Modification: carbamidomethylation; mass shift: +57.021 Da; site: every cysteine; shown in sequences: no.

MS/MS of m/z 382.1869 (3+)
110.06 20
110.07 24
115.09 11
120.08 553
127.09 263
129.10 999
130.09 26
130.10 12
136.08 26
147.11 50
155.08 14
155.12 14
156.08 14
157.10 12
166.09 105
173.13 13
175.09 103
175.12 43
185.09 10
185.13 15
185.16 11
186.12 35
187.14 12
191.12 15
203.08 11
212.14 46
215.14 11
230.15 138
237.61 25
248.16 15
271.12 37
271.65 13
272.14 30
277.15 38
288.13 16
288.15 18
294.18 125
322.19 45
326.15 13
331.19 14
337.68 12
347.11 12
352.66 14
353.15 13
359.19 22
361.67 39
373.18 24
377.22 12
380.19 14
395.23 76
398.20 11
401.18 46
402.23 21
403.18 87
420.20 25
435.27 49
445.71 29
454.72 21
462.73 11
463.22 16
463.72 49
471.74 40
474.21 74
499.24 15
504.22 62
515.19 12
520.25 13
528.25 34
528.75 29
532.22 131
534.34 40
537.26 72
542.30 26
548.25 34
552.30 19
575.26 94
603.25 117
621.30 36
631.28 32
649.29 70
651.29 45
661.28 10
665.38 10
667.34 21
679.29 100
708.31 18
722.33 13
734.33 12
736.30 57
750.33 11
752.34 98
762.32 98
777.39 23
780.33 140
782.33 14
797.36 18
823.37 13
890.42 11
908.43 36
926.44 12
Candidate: AMRDEFTKF [99%]
Formula: C51H77N13O15S | Calculated mass: 1143.5383 Da | Intensity explained: 36% | Bonds covered: 8 of 8 | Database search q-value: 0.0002 | Order not fixed by the main ion series: none
Annotated peaks: [(120.08, "Imm-F"), (166.09, "y1"), (175.09, "a2"), (203.08, "b2"), (237.61, "b4^2"), (271.65, "y4^2"), (277.15, "y2-NH3"), (294.18, "y2"), (331.19, "a3"), (359.19, "b3"), (377.22, "y3-H2O"), (395.23, "y3"), (401.18, "internal RDE"), (403.18, "internal MRD"), (462.73, "y7-H2O^2"), (463.22, "y7-NH3^2"), (471.74, "y7^2"), (474.21, "b4"), (528.25, "y8-H2O^2"), (528.75, "y8-NH3^2"), (532.22, "internal MRDE"), (537.26, "y8^2"), (542.30, "y4"), (548.25, "internal RDEF"), (575.26, "a5"), (603.25, "b5"), (722.33, "a6"), (750.33, "b6")]

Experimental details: The peptides come from proteins digested with trypsin. Acquired on Orbitrap Exploris 480 with HCD.